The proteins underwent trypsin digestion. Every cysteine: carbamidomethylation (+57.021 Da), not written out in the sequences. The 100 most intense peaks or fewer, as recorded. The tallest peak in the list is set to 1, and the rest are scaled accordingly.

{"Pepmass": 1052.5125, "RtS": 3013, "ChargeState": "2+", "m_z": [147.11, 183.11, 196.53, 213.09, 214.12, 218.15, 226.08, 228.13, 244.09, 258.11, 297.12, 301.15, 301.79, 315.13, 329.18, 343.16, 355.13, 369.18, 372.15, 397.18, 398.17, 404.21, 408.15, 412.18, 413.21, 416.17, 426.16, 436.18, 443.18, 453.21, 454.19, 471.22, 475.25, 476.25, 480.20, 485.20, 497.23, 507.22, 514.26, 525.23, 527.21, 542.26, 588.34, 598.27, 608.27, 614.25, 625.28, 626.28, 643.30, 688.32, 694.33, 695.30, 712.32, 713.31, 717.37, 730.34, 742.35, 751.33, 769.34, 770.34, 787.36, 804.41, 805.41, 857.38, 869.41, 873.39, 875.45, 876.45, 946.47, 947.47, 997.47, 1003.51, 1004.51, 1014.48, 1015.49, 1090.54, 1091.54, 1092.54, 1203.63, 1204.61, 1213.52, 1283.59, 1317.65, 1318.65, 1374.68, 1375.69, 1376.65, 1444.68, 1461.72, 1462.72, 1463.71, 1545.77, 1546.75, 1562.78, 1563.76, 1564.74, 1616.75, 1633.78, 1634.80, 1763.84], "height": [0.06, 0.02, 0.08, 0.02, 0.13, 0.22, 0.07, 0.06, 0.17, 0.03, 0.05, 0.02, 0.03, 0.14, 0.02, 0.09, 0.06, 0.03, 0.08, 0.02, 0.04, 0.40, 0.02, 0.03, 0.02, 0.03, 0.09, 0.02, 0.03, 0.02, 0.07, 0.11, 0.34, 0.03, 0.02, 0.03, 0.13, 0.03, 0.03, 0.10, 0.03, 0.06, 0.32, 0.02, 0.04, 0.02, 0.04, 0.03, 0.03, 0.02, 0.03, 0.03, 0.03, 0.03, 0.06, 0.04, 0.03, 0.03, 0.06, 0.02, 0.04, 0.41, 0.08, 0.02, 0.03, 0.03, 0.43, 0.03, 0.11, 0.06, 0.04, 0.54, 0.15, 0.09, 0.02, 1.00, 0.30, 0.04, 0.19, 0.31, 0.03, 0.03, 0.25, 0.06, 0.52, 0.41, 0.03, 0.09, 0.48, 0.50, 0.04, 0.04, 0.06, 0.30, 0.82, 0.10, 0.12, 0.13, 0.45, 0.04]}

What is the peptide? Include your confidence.
* GAVNEATSGNLSGAASELAGEAK, probability 99%

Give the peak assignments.
147.11: y1+; 214.12: int(VN); 218.15: y2+; 226.08: int(NE-H2O); 228.13: b3+; 244.09: int(NE); 258.11: int(AGE); 297.12: int(NEA-H2O); 315.13: int(NEA); 329.18: y3-H2O+; 343.16: int(VNE); 404.21: y4+; 453.21: b5-H2O+; 454.19: b5-NH3+; 471.22: b5+; 475.25: y5+; 476.25: y5+ isotope; 514.26: a6+; 525.23: b6-NH3+; 542.26: b6+; 588.34: y6+; 643.30: b7+; 712.32: b8-H2O+; 713.31: b8-NH3+; 717.37: y7+; 730.34: b8+; 769.34: b9-H2O+; 770.34: b9-H2O+ isotope; 787.36: b9+; 804.41: y8+; 805.41: y8+ isotope; 873.39: y19-NH3++; 875.45: y9+; 876.45: y9+ isotope; 946.47: y10+; 947.47: y10+ isotope; 997.47: b11-NH3+; 1003.51: y11+; 1004.51: y11+ isotope; 1014.48: b11+; 1015.49: b11+ isotope; 1090.54: y12+; 1091.54: y12+ isotope; 1203.63: y13+; 1283.59: b15-NH3+; 1317.65: y14+; 1318.65: y14+ isotope; 1374.68: y15+; 1375.69: y15+ isotope; 1444.68: y16-NH3+; 1461.72: y16+; 1462.72: y16+ isotope; 1562.78: y17+; 1616.75: y18-NH3+; 1633.78: y18+

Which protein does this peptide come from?
LEA domain protein (SMACR_05938, A0A8S8ZK75), residues 134 to 156.

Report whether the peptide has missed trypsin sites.
Zero.

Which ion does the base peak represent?
Ion y12+ is the peak at m/z 1090.54: the last 12 residues (SGAASELAGEAK), charge 1+.